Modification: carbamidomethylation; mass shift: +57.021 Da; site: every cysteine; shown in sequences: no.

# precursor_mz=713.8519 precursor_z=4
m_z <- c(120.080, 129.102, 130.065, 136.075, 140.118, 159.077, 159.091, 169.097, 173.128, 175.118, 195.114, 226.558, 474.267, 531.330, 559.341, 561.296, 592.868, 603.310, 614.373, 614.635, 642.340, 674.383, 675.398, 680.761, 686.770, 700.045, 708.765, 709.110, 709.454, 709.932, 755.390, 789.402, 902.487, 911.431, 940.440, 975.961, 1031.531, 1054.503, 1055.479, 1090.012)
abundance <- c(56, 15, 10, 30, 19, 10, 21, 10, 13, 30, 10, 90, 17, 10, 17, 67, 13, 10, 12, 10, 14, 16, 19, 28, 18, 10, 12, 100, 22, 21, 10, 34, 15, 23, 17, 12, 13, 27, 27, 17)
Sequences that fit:
#1 RPPGYAFLEFDDERDALDAISALDR	90%
Elemental formula: C126H190N34O42; Calculated monoisotopic mass: 2851.3777 Da; Intensity explained: 44%; Bonds covered: 10 of 24; Stretches of unproven order: R1-A6, F10-A16, L17-D18, A22-D24
Assigned peaks:
| m/z | ion |
|---|---|
| 175.118 | y1 |
| 474.267 | y4 |
| 561.296 | y5 |
| 674.383 | y6 |
| 911.431 | y16^2 |
| 975.961 | y17^2 |
| 642.340 | b6 |
| 789.402 | b7 |
| 902.487 | b8 |
| 1031.531 | b9 |
| 940.440 | b16^2 |
| 1054.503 | b18^2 |
| 1090.012 | b19^2 |
| 159.077 | internal-SA |
| 195.114 | internal-PP |
| 120.080 | Imm-F |
| 136.075 | Imm-Y |

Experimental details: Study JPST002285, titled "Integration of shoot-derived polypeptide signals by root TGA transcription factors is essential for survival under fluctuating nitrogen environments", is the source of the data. The sample is from Arabidopsis thaliana. Co-immunoprecipitation proteomics from Arabidopsis analysed on an Orbitrap Exploris 480. Enzyme: trypsin. For these measurements the instrument was Orbitrap Exploris 480 and fragmentation was done by HCD.